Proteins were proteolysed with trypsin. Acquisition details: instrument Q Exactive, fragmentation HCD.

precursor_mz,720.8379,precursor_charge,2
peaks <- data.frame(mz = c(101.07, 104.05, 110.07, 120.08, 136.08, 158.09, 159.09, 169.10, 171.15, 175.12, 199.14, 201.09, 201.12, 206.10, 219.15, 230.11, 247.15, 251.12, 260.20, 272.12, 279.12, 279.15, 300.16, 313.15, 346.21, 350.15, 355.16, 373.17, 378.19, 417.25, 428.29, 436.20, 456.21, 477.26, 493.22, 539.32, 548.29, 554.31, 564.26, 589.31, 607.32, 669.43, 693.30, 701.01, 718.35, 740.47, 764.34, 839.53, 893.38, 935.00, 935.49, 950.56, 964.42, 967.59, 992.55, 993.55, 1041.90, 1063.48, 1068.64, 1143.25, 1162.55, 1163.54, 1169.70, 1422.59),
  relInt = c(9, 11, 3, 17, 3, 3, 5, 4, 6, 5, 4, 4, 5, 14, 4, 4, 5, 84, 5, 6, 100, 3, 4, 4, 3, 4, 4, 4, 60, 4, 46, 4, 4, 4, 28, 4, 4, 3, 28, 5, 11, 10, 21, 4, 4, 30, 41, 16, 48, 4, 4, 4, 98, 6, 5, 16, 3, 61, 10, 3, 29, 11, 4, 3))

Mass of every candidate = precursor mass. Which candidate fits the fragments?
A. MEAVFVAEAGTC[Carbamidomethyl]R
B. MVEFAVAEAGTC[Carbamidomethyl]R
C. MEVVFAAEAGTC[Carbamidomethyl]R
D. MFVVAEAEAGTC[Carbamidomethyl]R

D, MFVVAEAEAGTC[Carbamidomethyl]R.

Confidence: 0.99
Fragment ions: 279.12 b2, 964.42 y9, 251.12 a2, 1063.48 y10, 378.19 b3, 893.38 y8, 764.34 y7, 1162.55 y11, 564.26 y5, 493.22 y4, 693.30 y6, 120.08 immonium F, 104.05 immonium M, 171.15 VV-CO internal, 247.15 FV internal, 175.12 y1, 199.14 VV internal, 477.26 b4, 230.11 AGT internal, 300.16 VAE internal, 201.09 AE internal, 436.20 y3, 417.25 FVVA internal, 548.29 b5, 219.15 FV-CO internal, 346.21 FVV internal, 158.09 y1-NH3
Another precursor seems to contribute: GDVTTQVALQPALK [z=2] - 260.20 y2, 272.12 b3, 373.17 b4, 428.29 y4, 669.43 y6, 740.47 y7, 839.53 y8, 967.59 y9, 1068.64 y10